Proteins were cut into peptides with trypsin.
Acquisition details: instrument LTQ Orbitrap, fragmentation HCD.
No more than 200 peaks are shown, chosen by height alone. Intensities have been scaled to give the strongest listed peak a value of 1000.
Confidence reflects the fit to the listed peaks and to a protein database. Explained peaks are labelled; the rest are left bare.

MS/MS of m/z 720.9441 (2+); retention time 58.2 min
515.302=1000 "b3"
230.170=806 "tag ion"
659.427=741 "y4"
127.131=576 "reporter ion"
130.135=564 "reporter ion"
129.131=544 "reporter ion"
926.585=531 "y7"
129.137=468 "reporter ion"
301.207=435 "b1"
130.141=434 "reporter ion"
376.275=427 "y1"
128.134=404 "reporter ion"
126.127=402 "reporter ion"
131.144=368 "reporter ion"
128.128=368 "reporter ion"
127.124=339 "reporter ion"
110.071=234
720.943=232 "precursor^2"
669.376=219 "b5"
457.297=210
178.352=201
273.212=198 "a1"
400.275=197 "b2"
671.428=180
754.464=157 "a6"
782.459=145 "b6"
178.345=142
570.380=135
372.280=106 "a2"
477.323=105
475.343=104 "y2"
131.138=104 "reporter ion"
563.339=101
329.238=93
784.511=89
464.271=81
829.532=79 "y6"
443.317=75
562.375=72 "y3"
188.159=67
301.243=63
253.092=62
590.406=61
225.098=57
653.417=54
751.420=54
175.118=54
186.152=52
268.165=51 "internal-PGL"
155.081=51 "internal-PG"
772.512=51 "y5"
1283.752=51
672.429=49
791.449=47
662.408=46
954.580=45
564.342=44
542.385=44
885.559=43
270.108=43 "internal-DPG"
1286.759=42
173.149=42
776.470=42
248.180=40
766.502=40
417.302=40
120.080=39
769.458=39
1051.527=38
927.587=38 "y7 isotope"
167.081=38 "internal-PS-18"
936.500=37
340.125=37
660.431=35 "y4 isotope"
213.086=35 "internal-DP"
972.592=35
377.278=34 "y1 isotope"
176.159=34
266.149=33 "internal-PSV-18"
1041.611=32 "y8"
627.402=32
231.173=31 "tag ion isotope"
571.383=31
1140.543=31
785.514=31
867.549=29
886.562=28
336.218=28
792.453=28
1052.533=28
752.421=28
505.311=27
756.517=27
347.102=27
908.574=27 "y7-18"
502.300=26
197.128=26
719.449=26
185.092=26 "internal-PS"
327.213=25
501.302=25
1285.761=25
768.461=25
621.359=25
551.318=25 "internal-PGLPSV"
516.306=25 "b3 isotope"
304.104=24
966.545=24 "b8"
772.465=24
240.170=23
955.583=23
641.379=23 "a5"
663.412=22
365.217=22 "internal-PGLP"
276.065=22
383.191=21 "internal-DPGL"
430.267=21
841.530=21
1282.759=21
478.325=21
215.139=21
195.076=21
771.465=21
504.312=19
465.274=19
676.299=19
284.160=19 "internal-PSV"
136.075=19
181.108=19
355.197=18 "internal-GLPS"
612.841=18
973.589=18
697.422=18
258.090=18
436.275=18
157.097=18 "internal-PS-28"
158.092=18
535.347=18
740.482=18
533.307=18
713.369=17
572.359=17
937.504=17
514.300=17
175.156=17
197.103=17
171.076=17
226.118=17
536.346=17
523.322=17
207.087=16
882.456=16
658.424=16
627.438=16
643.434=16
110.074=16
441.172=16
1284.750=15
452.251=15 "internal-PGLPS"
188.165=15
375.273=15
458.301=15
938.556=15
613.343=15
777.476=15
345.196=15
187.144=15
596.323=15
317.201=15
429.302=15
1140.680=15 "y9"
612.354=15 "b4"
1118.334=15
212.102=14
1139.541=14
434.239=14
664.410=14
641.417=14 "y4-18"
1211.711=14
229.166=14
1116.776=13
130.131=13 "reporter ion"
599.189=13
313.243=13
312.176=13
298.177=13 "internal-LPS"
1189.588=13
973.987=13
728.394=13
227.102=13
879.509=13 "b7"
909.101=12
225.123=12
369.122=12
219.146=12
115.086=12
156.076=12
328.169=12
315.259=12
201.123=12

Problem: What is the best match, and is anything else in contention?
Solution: [+229.1629]-AVDPGLPSVK[+229.1629]
Probability correct: 99%
Probable co-eluting peptide: [+229.1629]-VQITLTSHDC[+57.0215]GELTK[+229.1629] (3+, m/z 720.73): b2 457.297, y2 477.323, b3 570.380, y3 590.406, b4 671.428, y4 719.449, y5 776.470, b5 784.511, b6 885.559, y6 936.500, b7 972.592, y7 1051.527